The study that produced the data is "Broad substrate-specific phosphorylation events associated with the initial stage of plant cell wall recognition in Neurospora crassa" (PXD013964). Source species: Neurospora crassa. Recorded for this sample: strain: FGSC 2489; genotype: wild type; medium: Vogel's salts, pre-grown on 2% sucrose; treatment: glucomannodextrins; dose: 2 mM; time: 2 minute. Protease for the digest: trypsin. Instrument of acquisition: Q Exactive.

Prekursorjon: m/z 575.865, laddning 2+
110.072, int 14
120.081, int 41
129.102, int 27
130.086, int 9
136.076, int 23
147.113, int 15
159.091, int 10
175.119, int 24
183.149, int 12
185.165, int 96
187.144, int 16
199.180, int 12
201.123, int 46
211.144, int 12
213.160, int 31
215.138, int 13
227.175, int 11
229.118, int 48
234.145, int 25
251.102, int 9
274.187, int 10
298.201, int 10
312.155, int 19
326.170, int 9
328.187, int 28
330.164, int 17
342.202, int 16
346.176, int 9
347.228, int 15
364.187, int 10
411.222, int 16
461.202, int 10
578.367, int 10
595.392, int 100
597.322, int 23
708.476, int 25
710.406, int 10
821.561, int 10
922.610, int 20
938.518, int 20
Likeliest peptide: VETLLPPILR
Estimated probability: 0.99
Chemical formula: C54H95N13O14; Monoisotopic mass: 1149.7121 Da; Backbone bonds with an ion: 5 of 9; From protein: Xaa-Pro aminopeptidase (NCU05971, Q7S034); Measured neutral mass: 1149.715 Da
Peak annotations: 175.119 (y1), 595.392 (y5), 298.201 (y5++), 708.476 (y6), 821.561 (y7), 922.610 (y8), 229.118 (b2), 330.164 (b3), 578.367 (y5-NH3), 312.155 (b3-H2O), 201.123 (a2)